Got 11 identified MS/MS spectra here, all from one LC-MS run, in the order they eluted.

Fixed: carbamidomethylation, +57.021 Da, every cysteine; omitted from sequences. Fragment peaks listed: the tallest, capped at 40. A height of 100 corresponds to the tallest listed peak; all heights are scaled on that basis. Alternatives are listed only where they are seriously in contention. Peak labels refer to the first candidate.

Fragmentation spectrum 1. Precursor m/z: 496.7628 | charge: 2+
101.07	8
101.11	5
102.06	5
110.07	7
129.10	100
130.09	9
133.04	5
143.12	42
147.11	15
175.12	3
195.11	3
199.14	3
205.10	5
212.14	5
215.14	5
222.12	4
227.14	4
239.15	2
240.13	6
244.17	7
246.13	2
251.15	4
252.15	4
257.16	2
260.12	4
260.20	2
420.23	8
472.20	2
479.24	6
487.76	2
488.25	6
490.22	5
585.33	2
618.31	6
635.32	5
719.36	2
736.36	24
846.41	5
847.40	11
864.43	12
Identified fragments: {"Q immonium": 101.07, "a1": 101.11, "y1-H2O": 129.10, "y1-NH3": 130.09, "C(cam) immonium": 133.04, "y1": 147.11, "b2-H2O": 239.15, "b2-NH3": 240.13, "b2": 257.16, "y2": 260.20, "y3": 420.23, "parent-H2O++": 487.76, "parent-NH3++": 488.25, "y5": 635.32, "y6": 736.36, "b7": 846.41, "y7-NH3": 847.40, "y7": 864.43}
Candidate: KQTSQCLK (confident, 99%)

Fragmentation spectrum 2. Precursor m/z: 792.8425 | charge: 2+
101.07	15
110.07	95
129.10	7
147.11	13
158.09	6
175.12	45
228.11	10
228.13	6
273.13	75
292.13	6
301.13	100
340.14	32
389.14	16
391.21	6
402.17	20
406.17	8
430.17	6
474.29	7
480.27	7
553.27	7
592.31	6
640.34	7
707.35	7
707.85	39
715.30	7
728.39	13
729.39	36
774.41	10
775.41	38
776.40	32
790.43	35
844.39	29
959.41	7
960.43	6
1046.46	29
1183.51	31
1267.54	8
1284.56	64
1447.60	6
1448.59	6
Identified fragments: {"Q immonium": 101.07, "H immonium": 110.07, "y1-NH3": 158.09, "y1": 175.12, "a2": 273.13, "internal YQ": 292.13, "b2": 301.13, "b3": 402.17, "y4": 553.27, "y11-H2O++": 715.30, "y6": 844.39, "y7": 959.41, "y8": 1046.46, "y9": 1183.51, "y10-NH3": 1267.54, "y10": 1284.56, "y11": 1447.60, "y11 isotope": 1448.59}
Candidate: HYTHSDYQYSQR (confident, 99%)

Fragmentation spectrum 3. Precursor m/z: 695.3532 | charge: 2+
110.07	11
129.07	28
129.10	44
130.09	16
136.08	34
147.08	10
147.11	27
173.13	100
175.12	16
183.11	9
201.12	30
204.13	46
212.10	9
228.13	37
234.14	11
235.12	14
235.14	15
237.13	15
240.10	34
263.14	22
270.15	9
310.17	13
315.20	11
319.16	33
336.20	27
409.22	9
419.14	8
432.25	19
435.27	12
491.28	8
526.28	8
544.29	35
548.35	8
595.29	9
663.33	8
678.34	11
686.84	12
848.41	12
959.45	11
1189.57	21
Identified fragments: {"H immonium": 110.07, "y1-H2O": 129.10, "y1-NH3": 130.09, "Y immonium": 136.08, "y1": 147.11, "a2": 173.13, "b2-H2O": 183.11, "b2": 201.12, "b3-H2O": 270.15, "y2": 310.17, "internal SSDE": 419.14, "y4-H2O": 526.28, "y4": 544.29, "y10++": 595.29, "parent-NH3++": 686.84, "y10": 1189.57}
Candidate: SISSDEVKPHYK (fairly confident, 90%)

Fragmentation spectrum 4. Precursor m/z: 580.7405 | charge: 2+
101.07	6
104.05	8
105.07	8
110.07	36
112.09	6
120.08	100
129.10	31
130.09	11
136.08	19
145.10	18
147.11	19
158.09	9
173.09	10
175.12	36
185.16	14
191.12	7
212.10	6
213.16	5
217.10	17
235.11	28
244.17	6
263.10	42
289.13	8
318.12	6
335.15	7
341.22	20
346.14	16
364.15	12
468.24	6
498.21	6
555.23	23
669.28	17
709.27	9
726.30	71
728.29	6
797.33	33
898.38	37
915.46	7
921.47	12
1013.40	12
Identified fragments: {"R-NH3 immonium": 112.09, "F immonium": 120.08, "Y immonium": 136.08, "internal TA-CO": 145.10, "y1-NH3": 158.09, "internal TA": 173.09, "y1": 175.12, "a2": 235.11, "b2": 263.10, "y2": 335.15, "b3-H2O": 346.14, "b3": 364.15, "y3": 498.21, "y4": 555.23, "y5": 669.28, "y6-NH3": 709.27, "y6": 726.30, "y7": 797.33, "y8": 898.38, "y9": 1013.40}
Candidate: FDTAGNGYCR (confident, 99%)

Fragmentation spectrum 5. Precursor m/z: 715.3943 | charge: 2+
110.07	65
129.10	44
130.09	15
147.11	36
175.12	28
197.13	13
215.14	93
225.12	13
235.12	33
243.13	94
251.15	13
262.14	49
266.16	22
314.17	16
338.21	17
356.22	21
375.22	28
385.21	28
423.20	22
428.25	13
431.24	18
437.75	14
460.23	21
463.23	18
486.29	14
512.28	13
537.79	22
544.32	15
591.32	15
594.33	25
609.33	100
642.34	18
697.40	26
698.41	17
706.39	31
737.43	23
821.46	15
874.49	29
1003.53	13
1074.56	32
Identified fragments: {"H immonium": 110.07, "y1-H2O": 129.10, "y1-NH3": 130.09, "y1": 147.11, "a2": 215.14, "b2-H2O": 225.12, "internal PH": 235.12, "b2": 243.13, "internal HI": 251.15, "y2": 262.14, "internal HK": 266.16, "internal IAE": 314.17, "b3-H2O": 338.21, "b3": 356.22, "y3": 375.22, "y7++": 437.75, "internal PHID": 463.23, "y4": 512.28, "y9++": 537.79, "y5-H2O": 591.32, "y10++": 594.33, "y5": 609.33, "b11++": 642.34, "parent-H2O++": 706.39, "y6": 737.43, "b7": 821.46, "y7": 874.49, "y8": 1003.53, "y9": 1074.56}
Candidate: ELIAEHKPHIDK (confident, 99%)

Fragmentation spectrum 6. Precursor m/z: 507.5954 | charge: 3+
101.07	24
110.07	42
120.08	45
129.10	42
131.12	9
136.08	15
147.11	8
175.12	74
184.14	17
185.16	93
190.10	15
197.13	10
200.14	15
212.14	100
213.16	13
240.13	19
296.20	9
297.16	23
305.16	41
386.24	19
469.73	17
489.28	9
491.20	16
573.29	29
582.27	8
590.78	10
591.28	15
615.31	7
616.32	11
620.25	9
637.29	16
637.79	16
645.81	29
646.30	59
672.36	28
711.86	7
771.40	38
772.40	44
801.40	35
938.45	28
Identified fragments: {"Q immonium": 101.07, "H immonium": 110.07, "F immonium": 120.08, "y1": 175.12, "a2": 185.16, "b2": 213.16, "y7++": 469.73, "y4": 573.29, "y10-NH3++": 582.27, "y10++": 590.78, "y11-H2O++": 645.81, "y11-NH3++": 646.30, "y5": 672.36, "y6": 801.40, "y7": 938.45}
Candidate: VLQNGAHEVFNHR (confident, 99%)

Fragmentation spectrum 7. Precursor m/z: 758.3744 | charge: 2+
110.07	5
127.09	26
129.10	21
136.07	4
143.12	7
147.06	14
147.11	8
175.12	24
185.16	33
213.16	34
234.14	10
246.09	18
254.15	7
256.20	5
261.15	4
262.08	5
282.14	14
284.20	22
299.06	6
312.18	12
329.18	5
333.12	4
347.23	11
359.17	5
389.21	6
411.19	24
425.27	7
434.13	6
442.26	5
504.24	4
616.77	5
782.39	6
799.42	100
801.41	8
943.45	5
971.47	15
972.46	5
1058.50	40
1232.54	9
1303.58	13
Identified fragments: {"H immonium": 110.07, "Y immonium": 136.07, "y1": 175.12, "y2": 312.18, "y3": 425.27, "y6-NH3": 782.39, "y6": 799.42, "y8": 971.47, "y9": 1058.50}
Candidate: [Carbamyl]-VLAMSGDPNYLHR (confident, 99%)

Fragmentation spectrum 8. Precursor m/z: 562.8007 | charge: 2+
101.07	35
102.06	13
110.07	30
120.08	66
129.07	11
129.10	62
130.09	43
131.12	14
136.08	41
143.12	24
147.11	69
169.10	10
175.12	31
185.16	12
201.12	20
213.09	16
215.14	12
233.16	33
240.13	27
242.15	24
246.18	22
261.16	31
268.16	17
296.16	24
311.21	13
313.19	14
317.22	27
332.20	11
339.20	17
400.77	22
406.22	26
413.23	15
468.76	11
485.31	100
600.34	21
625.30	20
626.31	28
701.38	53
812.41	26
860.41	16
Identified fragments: {"Q immonium": 101.07, "y1-H2O": 129.10, "y1-NH3": 130.09, "y1": 147.11, "internal PAA": 240.13, "internal AAV": 242.15, "y2": 246.18, "a3": 268.16, "b3": 296.16, "internal ALQ": 313.19, "y3": 317.22, "internal PAAV": 339.20, "y8-H2O++": 406.22, "y5": 485.31, "y6": 600.34, "y7": 701.38, "y8-NH3": 812.41}
Candidate: [Gln->pyro-Glu]-QALQTDPAAVK (confident, 99%)

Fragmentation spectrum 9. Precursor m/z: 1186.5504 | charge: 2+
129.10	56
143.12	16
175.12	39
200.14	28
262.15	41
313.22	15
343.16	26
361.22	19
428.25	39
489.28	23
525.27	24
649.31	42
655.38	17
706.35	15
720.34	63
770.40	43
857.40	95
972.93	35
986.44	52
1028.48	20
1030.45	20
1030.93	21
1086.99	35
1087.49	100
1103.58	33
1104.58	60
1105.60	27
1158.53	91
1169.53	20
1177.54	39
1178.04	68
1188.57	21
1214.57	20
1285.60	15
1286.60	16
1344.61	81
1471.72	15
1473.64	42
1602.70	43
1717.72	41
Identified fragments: {"y1": 175.12, "b2": 200.14, "y2": 262.15, "b3": 313.22, "internal LDN": 343.16, "y3": 361.22, "b4": 428.25, "y4": 489.28, "b5-NH3": 525.27, "y5": 649.31, "b6": 655.38, "y6": 720.34, "b7": 770.40, "y7": 857.40, "y16++": 972.93, "y8": 986.44, "b9": 1028.48, "y17++": 1030.45, "y9": 1087.49, "y10": 1158.53, "parent-H2O++": 1177.54, "parent-NH3++": 1178.04, "b10": 1214.57, "b11": 1285.60, "b11 isotope": 1286.60, "y11": 1344.61, "y12": 1473.64, "y13": 1602.70, "y14": 1717.72}
Candidate: AKLDNLDEEWATEHACQVSR (confident, 99%)

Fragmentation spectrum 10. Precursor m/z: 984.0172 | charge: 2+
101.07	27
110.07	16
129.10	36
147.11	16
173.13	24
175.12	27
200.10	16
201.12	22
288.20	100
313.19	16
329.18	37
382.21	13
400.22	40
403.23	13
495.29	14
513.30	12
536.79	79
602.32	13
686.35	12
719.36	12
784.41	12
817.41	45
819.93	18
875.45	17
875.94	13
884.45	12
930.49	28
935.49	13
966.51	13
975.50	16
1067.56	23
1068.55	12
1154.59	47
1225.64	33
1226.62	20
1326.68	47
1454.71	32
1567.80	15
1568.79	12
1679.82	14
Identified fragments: {"Q immonium": 101.07, "H immonium": 110.07, "a2": 173.13, "y1": 175.12, "internal QA": 200.10, "b2": 201.12, "y2": 288.20, "internal QAL": 313.19, "b3": 329.18, "b4-H2O": 382.21, "b4": 400.22, "y3": 403.23, "b5-H2O": 495.29, "b5": 513.30, "y5": 602.32, "y13-NH3++": 719.36, "y14++": 784.41, "y7": 817.41, "y15++": 819.93, "y16-NH3++": 875.45, "y8": 930.49, "parent-NH3++": 975.50, "y9": 1067.56, "y10": 1154.59, "y11": 1225.64, "y12": 1326.68, "y13": 1454.71, "y14": 1567.80, "b16": 1679.82}
Candidate: TVQALQTASHLSQQADLR (confident, 99%)

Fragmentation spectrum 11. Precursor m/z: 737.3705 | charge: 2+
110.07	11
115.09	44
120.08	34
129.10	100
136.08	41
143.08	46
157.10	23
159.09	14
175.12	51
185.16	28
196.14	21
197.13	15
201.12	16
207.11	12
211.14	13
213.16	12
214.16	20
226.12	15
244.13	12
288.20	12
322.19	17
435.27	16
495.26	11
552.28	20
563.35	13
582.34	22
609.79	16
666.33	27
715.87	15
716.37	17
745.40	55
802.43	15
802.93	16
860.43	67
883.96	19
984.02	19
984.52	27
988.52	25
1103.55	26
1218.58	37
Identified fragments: {"a1": 115.09, "F immonium": 120.08, "Y immonium": 136.08, "b1": 143.08, "y1": 175.12, "internal DK": 244.13, "y2": 322.19, "y3": 435.27, "y8++": 552.28, "y4": 582.34, "y9++": 609.79, "y10++": 666.33, "y5": 745.40, "y6": 860.43, "y7": 988.52, "y8": 1103.55, "y9": 1218.58}
Candidate: [Carbamyl]-VLDDKDYFLFR (confident, 99%)

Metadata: The material is from Homo sapiens. Experimental condition: run type: fraction series; strain: MHCC97H; material: cells; health: hepatocellular carcinoma; method: Q Exactive, data-dependent LC-MS/MS. Peptides were fragmented with HCD.